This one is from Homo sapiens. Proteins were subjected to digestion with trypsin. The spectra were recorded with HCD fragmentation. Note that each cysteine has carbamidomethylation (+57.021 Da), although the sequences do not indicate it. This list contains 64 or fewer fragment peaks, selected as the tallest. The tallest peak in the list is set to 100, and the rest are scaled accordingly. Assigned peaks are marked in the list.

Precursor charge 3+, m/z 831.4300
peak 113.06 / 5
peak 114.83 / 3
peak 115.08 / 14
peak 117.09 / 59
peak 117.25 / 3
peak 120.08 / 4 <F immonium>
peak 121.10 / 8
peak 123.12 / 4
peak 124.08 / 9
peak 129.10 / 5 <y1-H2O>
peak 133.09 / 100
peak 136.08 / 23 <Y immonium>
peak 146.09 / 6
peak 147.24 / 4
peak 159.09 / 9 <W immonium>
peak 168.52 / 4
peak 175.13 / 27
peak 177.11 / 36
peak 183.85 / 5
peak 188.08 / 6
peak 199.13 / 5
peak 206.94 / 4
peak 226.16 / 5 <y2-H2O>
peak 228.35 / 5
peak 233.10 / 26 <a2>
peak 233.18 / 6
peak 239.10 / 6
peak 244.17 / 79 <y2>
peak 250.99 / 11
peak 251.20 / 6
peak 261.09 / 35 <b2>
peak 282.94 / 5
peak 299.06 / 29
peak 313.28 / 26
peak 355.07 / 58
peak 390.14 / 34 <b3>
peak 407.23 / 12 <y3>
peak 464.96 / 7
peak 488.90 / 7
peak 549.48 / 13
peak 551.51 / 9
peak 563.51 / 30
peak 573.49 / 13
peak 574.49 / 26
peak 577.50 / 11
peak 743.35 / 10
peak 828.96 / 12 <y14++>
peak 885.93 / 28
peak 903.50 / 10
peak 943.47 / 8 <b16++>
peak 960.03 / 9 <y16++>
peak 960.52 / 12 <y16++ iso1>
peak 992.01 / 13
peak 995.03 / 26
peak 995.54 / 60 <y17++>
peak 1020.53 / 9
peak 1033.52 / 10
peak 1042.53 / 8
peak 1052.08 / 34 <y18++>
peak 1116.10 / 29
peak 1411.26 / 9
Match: MEEIAN[Deamidated]FPVRPSDVWIVTYPK
Certainty: 0.90
Mods: deamidation on N6 | Monoisotopic mass: 2491.2457 Da | Matched intensity: 34% | Protein's organism: Homo sapiens | Order taken from the database: M1-E2, N6-F7, P8-I16, V17-T18, P20-K21